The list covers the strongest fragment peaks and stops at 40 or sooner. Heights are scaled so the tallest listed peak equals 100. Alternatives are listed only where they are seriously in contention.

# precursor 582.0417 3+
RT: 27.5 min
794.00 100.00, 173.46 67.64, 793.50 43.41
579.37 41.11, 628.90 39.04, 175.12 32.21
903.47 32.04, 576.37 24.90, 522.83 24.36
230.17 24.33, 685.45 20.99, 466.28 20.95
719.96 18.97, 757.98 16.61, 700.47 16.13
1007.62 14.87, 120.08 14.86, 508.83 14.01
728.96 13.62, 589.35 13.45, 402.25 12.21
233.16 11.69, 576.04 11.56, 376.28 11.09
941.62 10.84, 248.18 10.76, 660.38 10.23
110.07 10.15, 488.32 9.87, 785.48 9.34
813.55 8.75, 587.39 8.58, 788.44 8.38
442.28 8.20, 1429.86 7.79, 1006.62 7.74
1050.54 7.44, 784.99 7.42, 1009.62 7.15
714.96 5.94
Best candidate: (tmt)-SK(tmt)EQLLVLSLR - 99%
PTMs: a TMT 6/10/11-plex tag on the N-terminus and a TMT 6/10/11-plex tag on K2
Theoretical neutral mass: 1743.1024 Da
Explained intensity: 43%
Bonds covered: 8 of 10
Source protein: Inositol polyphosphate 4-phosphatase type II (INPP4B, O15327)
Protein positions: 158-168
Taxon: Homo sapiens
Order taken from the database: S1-E3
Fragment annotation: 579.37 b6^2; 628.90 b7^2; 175.12 y1; 576.37 prec-NH3^3; 522.83 b5^2; 230.17 cleaved tag; 685.45 b8^2; 466.28 b4^2; 719.96 b9-H2O^2; 700.47 y6; 728.96 b9^2; 402.25 b3^2; 576.04 prec-H2O^3; 941.62 y8; 488.32 y4; 813.55 y7; 587.39 y5

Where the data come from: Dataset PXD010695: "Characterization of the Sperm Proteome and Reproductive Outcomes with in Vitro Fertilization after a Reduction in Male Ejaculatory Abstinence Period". Biological source: Homo sapiens. Conditions of this sample: material: sperm from semen; clinical group: normal. Proteolysis: trypsin. Recorded with HCD fragmentation (instrument: Orbitrap Fusion).